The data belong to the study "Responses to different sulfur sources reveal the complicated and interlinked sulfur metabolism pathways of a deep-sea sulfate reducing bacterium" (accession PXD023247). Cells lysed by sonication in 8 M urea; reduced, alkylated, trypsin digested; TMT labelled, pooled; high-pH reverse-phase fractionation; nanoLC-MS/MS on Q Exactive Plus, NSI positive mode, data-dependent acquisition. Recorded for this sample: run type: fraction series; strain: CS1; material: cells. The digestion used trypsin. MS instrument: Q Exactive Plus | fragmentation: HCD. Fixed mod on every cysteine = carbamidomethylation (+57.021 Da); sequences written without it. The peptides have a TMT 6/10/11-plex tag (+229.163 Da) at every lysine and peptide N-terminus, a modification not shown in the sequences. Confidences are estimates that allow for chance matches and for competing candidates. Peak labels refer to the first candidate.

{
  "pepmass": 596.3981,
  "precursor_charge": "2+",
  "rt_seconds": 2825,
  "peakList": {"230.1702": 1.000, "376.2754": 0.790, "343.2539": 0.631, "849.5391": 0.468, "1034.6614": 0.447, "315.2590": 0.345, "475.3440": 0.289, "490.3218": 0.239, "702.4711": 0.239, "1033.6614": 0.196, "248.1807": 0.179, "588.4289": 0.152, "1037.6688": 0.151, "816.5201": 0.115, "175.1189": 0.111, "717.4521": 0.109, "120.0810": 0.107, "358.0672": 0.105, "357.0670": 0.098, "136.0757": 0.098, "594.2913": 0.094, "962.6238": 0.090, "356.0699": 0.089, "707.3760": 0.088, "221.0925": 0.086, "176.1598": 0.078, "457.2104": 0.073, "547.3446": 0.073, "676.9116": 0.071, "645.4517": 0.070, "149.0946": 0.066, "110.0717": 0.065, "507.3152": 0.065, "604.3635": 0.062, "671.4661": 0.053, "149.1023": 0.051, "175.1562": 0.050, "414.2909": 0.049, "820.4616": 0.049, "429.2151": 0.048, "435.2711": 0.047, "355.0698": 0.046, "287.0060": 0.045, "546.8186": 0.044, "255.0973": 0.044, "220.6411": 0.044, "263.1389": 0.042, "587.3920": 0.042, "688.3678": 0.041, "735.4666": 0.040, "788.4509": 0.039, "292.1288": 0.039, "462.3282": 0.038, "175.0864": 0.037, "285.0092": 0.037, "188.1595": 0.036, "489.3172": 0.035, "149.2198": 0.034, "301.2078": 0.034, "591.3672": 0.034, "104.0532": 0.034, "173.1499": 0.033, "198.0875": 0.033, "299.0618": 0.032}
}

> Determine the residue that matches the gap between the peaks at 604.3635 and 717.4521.
The gap amounts to 113.0886; the matching residue is leucine or isoleucine (L/I) at residue mass 113.0841.

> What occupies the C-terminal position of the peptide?
It is lysine (K).

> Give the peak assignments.
imm. F (120.0810) | cleaved tag (230.1702) | a(1) (315.2590) | b(1) (343.2539) | y(1) (376.2754) | a(2) (462.3282) | y(2) (475.3440) | b(2) (490.3218) | b(3) (547.3446) | precursor-H2O++ (587.3920) | y(3) (588.4289) | b(4) (604.3635) | y(4) (645.4517) | y(5) (702.4711) | b(5) (717.4521) | b(6) (816.5201) | y(6) (849.5391)

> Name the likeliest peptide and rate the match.
1. IFGGLVK	99%